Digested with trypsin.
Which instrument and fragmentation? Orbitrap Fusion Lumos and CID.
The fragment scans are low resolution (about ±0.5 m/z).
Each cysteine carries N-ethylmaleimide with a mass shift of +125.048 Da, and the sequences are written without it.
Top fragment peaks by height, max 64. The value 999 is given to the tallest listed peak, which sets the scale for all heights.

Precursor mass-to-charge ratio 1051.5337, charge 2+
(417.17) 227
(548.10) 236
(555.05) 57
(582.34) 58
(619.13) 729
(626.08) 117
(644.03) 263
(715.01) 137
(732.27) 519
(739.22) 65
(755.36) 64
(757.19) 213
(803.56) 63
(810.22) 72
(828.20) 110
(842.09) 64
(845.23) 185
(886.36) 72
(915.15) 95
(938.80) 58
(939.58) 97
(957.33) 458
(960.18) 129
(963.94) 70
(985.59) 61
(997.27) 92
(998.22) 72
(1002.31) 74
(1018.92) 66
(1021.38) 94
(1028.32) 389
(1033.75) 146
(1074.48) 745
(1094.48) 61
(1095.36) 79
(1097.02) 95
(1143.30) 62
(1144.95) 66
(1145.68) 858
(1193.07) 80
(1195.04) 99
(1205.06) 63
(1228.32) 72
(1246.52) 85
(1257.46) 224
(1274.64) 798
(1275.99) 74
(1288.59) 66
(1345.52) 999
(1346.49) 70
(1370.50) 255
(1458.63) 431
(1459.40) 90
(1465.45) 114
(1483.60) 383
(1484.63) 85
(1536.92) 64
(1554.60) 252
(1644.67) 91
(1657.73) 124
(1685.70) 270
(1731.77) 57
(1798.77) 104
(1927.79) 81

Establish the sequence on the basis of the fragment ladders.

In neutral form, the 2+ precursor at m/z 1051.5337 has a mass of 2101.053 Da.

y-ion series, C-terminus onward, starting at 19.018 (water plus a proton):
y? 417.17: +398.15 = a gap of unknown composition
y? 548.10: +130.93 = M
y? 619.13: +71.03 = A
y? 732.27: +113.14 = L/I
y? 845.23: +112.96 = L/I
y? 960.18: +114.95 = D
y? 1074.48: +114.30 = N
y? 1145.68: +71.20 = A
y? 1274.64: +128.96 = E
y? 1345.52: +70.88 = A
y? 1458.63: +113.11 = L/I
y? 1644.67: +186.04 = W
y? 1731.77: +87.10 = S
MH+ minus the last y ion: 370.29 = a gap of unknown composition

b ladder, starting at 1.007 for a proton, read from the N-terminus:
b? 644.03: +643.02 = a gap of unknown composition
b? 757.19: +113.16 = L/I
b? 828.20: +71.01 = A
b? 957.33: +129.13 = E
b? 1028.32: +70.99 = A
b? 1257.46: +229.14 = possibly D + N, or K/Q + T
b? 1370.50: +113.04 = L/I
b? 1483.60: +113.10 = L/I
b? 1554.60: +71.00 = A
b? 1685.70: +131.10 = M
b? 1798.77: +113.07 = L/I
b? 1927.79: +129.02 = E
Between the last b ion and the whole peptide (MH+ - H2O): 156.26 = R

Sequence with mass gaps: [370.29]SWLAEANDLLAMLER. Read L as L or I.

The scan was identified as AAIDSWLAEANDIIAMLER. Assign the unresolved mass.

Gap 370.29 -> AAID (370.185)
Whole peptide: calculated 2101.051 Da, measured 2101.053.

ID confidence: 0.99
Peak assignments: 417.17 (y3), 548.10 (y4), 619.13 (y5), 626.08 (b6-H2O), 644.03 (b6), 732.27 (y6), 739.22 (b7-H2O), 757.19 (b7), 810.22 (b8-H2O), 828.20 (b8), 845.23 (y7), 957.33 (b9), 960.18 (y8), 1028.32 (b10), 1074.48 (y9), 1145.68 (y10), 1257.46 (b12), 1274.64 (y11), 1345.52 (y12), 1346.49 (y12 M+1), 1370.50 (b13), 1458.63 (y13), 1483.60 (b14), 1484.63 (b14 M+1), 1554.60 (b15), 1644.67 (y14), 1657.73 (a16), 1685.70 (b16), 1731.77 (y15), 1798.77 (b17), 1927.79 (b18)